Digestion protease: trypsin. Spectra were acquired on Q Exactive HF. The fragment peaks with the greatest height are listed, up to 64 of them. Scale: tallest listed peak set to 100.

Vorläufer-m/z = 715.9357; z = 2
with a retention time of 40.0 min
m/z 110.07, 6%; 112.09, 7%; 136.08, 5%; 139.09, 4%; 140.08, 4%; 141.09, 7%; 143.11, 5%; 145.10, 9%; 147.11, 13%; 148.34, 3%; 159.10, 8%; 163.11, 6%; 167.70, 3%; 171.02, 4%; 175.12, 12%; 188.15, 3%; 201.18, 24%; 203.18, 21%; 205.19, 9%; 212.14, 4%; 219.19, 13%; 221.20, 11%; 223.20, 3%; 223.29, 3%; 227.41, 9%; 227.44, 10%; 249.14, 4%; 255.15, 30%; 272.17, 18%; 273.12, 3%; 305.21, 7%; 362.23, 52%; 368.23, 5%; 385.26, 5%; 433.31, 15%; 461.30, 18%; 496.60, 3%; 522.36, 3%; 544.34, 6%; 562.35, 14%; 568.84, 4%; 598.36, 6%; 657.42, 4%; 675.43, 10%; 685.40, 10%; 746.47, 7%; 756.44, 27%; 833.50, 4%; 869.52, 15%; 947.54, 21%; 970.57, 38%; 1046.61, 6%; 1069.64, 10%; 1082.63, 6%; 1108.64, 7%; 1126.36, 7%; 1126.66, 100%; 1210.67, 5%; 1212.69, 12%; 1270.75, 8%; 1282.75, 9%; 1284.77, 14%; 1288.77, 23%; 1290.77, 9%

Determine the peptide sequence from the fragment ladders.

Neutral mass 1429.857 Da (precursor m/z 715.9357, 2+).

For the y series, read from the C-terminus and start from water plus a proton (19.018):
y1 175.12: +156.10 = R
y2 272.17: +97.05 = P
y3 385.26: +113.09 = L/I
y(n) 598.36: +213.10 = maybe N + V; order not shown
y(n) 685.40: +87.04 = S
y(n) 756.44: +71.04 = A
y(n) 869.52: +113.08 = L/I
y(n) 970.57: +101.05 = T
y(n) 1069.64: +99.07 = V
From the final y ion to the whole peptide (MH+): 361.22 = G with the terminal +304.21

For the b series, read from the N-terminus and start from a proton (1.007):
b1 362.23: +361.22 = G with the terminal +304.21
b2 461.30: +99.07 = V
b3 562.35: +101.05 = T
b4 675.43: +113.08 = L/I
b5 746.47: +71.04 = A
b6 833.50: +87.03 = S
b(n) 947.54: +114.04 = a mass that would fit N, or G + G
b(n) 1046.61: +99.07 = V
Last b -> MH+ - H2O (whole peptide): 366.24 = a stretch of undetermined residues

That gives [iTRAQ8plex]-GVTLAS<114.04>VLPR; these steps do not settle the rest. Any L could be I.

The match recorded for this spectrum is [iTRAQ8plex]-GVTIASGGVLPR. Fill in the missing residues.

Gap 114.04 -> GG (114.043)
The whole peptide comes to 1429.856 Da, against 1429.857 measured.

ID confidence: 99%
Matched peaks: 362.23 = b1, 970.57 = y10, 255.15 = y2-17, 756.44 = y8, 947.54 = b8, 461.30 = b2, 272.17 = y2, 869.52 = y9, 433.31 = a2, 562.35 = b3, 175.12 = y1, 1069.64 = y11, 685.40 = y7, 675.43 = b4, 112.09 = Imm-R-17, 746.47 = b5, 544.34 = b3-18, 598.36 = y6, 1046.61 = b9, 385.26 = y3, 368.23 = y3-17, 833.50 = b6, 657.42 = b4-18, 273.12 = int(ASGG)